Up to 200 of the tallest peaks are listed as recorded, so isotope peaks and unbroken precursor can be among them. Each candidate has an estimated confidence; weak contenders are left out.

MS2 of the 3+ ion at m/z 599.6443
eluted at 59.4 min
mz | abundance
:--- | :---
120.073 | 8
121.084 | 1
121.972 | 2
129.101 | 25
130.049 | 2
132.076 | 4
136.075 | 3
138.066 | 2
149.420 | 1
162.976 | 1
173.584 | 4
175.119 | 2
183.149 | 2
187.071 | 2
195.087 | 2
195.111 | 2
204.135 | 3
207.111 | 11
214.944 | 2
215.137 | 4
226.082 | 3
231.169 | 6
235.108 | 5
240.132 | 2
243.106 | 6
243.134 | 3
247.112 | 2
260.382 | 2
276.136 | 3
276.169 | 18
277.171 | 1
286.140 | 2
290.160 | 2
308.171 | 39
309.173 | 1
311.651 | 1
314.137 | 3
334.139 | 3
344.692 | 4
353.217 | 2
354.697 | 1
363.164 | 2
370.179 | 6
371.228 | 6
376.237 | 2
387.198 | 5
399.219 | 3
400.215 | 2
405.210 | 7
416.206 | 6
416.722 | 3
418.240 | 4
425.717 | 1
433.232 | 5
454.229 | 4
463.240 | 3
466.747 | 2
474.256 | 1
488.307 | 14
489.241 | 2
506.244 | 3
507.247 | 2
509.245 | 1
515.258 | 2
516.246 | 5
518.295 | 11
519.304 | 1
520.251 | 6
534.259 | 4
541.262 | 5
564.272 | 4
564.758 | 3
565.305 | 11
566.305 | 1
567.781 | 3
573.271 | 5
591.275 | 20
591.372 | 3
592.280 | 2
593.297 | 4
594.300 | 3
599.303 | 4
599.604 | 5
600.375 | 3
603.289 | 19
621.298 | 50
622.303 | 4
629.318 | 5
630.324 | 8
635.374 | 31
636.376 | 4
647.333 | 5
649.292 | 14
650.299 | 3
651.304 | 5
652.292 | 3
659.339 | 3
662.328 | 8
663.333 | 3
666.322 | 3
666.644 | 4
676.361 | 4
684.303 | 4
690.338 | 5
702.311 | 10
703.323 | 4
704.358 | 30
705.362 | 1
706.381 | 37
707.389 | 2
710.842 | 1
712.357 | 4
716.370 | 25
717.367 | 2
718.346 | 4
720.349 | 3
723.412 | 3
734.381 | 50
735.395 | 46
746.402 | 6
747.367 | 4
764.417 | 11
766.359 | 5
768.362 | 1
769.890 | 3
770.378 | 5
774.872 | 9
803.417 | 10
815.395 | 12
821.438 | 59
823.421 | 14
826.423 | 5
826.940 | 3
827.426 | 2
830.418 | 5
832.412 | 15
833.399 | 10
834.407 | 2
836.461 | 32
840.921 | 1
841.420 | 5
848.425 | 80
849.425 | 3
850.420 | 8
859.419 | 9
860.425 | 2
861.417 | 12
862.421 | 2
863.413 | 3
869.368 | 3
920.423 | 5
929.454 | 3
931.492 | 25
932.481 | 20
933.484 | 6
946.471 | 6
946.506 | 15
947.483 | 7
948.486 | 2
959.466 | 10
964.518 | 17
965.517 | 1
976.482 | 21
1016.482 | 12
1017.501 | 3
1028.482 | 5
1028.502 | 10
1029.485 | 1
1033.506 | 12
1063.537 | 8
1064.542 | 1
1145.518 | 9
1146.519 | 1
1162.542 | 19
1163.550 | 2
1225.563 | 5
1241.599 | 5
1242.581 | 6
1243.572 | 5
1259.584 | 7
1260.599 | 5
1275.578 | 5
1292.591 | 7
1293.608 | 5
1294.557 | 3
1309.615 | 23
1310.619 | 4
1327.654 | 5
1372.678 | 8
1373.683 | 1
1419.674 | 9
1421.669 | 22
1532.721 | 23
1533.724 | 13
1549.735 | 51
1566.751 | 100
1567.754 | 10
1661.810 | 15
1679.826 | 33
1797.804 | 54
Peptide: LGHPDTLNQGEFKELV
P(correct): 99%
Modifications: none
Elemental formula: C80H125N21O26
Theoretical neutral mass: 1795.9105 Da
Bonds covered: 11 of 15
Species: Homo sapiens
Precursor neutral mass: 1795.911 Da
Cleavage: one end was not made by the enzyme
Order not shown by the fragments: L1-H3, P4-D5, K13-E14
Peak labels: int(GE) (187.071); int(GH) (195.087); int(TL) (215.137); y2 (231.169); int(NQ) (243.106); int(EL) (243.134); int(FK) (276.169); int(FK) M+1 (277.171); b3-H2O (290.160); b3 (308.171); b3 M+1 (309.173); int(GEF) (334.139); int(KEL-H2O) (353.217); int(KEL) (371.228); int(EFK) (405.210); b8-NH3++ (416.206); y4 (488.307); int(FKEL) (518.295); b5 (520.251); int(PDTLN) (541.262); b6-H2O (603.289); b6 (621.298); b6 M+1 (622.303); y5 (635.374); y5 M+1 (636.376); b13-NH3++ (710.842); b7-H2O (716.370); b7-H2O M+1 (717.367); b7 (734.381); y6-H2O (746.402); y6 (764.417); b14-H2O++ (774.872); y7 (821.438); b8-H2O (830.418); b8 (848.425); b8 M+1 (849.425); y8-H2O (931.492); a9 (948.486); b9 (976.482); b10-NH3 (1016.482); b10 (1033.506); y9 (1063.537); y9 M+1 (1064.542); b11-NH3 (1145.518); b11-NH3 M+1 (1146.519); b11 (1162.542); b11 M+1 (1163.550); b12-NH3 (1292.591); b12 (1309.615); b12 M+1 (1310.619); b14-NH3 (1549.735); b14 (1566.751); b14 M+1 (1567.754); b15-H2O (1661.810); b15 (1679.826)

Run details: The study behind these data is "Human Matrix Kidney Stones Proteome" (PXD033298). The specimen is from Homo sapiens. Experimental condition: material: kidney matrix stone; clinical group: nephrolithiasis; extract: guanidine HCl/EDTA protein extract, tryptic digest. The sample was digested using trypsin. Data were collected on Orbitrap Fusion.